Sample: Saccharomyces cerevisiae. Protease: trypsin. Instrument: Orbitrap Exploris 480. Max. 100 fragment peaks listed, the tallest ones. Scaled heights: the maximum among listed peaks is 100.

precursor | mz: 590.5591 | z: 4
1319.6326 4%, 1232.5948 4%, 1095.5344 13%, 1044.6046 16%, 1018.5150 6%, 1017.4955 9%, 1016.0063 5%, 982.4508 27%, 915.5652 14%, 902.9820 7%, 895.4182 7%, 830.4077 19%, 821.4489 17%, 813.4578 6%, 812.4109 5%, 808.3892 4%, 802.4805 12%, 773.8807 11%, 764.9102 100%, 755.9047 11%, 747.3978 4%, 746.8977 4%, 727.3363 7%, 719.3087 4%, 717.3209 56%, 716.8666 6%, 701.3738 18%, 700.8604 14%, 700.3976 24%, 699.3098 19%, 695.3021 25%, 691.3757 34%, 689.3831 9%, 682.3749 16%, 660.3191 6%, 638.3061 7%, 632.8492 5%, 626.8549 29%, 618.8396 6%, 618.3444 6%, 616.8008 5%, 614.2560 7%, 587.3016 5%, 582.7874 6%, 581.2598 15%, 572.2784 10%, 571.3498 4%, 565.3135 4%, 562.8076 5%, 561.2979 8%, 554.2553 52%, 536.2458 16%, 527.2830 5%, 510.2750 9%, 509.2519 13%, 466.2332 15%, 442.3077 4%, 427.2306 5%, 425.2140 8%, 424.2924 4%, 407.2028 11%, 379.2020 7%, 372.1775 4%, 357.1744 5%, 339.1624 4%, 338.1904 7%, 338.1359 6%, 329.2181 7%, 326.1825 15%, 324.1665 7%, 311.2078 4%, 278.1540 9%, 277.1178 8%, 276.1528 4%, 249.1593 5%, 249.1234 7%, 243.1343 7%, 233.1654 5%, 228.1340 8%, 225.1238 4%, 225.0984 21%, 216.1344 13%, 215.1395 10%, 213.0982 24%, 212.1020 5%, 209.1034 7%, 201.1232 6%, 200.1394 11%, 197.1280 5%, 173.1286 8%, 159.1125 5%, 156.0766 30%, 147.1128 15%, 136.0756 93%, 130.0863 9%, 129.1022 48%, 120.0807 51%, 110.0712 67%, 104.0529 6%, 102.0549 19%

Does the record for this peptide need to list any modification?
None to report.

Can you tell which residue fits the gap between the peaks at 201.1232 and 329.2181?
The distance between the peaks is 128.0949, which fits the residue mass of lysine (K), 128.0950.

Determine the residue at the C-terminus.
Residue: lysine (K).

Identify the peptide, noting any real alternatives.
LSKLEEINLSHLSSLNDSTMK
Conf.: confident, 99%

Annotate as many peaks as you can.
147.1128 y1, 278.1540 y2, 379.2020 y3, 466.2332 y4, 581.2598 y5, 695.3021 y6, 808.3892 y7, 895.4182 y8, 982.4508 y9, 1095.5344 y10, 1232.5948 y11, 616.8008 y11++, 1319.6326 y12, 660.3191 y12++, 773.8807 y14++, 1016.0063 y18++, 201.1232 b2, 329.2181 b3, 442.3077 b4, 571.3498 b5, 632.8492 b11++, 129.1022 y1-H2O, 130.0863 y1-NH3, 311.2078 b3-H2O, 424.2924 b4-H2O, 682.3749 b6-H2O, 173.1286 a2, 357.1744 internal EIN, 372.1775 internal LEE, 425.2140 internal SHLS, 102.0549 E immonium, 104.0529 M immonium, 110.0712 H immonium

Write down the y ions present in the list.
y1, y2, y3, y4, y5, y6, y7, y8, y9, y10, y11, y12, y14 and y18.